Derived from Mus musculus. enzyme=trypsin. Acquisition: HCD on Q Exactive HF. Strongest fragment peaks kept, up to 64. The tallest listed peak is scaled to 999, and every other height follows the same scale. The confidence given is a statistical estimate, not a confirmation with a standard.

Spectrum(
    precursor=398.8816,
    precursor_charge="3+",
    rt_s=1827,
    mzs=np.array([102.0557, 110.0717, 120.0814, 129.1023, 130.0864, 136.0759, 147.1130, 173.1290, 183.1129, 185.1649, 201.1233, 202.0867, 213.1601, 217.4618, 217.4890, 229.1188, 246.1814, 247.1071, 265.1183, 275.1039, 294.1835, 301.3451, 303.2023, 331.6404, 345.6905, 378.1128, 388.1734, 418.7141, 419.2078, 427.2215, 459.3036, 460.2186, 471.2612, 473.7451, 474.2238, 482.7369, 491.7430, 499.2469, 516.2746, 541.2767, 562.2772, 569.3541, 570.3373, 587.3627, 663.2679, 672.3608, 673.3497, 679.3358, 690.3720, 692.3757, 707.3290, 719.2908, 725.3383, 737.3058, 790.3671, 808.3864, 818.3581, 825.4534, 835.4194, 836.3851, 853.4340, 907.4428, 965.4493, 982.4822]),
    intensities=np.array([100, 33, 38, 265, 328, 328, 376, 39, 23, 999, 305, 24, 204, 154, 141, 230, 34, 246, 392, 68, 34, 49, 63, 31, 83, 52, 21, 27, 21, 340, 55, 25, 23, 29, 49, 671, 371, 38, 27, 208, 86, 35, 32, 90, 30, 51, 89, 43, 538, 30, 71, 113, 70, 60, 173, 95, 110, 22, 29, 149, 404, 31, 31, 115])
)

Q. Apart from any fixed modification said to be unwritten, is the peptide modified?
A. Nope.

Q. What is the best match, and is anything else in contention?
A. LVEYCQRGVK
Chance of being right: 0.99
Runners-up: n/a

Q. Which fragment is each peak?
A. 102.0557 Imm-E; 129.1023 y1-H2O; 130.0864 y1-NH3; 136.0759 Imm-Y; 147.1130 y1; 185.1649 a2; 201.1233 VE-CO internal; 213.1601 b2; 229.1188 VE internal; 246.1814 y2; 294.1835 y5^2+; 303.2023 y3; 345.6905 y6^2+; 388.1734 CQR internal; 427.2215 y7^2+; 459.3036 y4; 482.7369 y8-H2O^2+; 491.7430 y8^2+; 541.2767 y9^2+; 570.3373 y5-NH3; 587.3627 y5; 673.3497 y6-NH3; 690.3720 y6; 853.4340 y7; 965.4493 y8-NH3; 982.4822 y8

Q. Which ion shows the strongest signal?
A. The annotation at m/z 185.1649 is a2, which stands for the first 2 residues (LV), charge 1+, minus CO.

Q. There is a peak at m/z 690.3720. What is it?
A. That peak, m/z 690.3720, is y6: the last 6 residues (CQRGVK), charge 1+.

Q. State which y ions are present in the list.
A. y1, y2, y3, y4, y5, y6, y7, y8 and y9.

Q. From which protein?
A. Cytosolic 10-formyltetrahydrofolate dehydrogenase (Aldh1l1, Q8R0Y6), residues 758 to 767.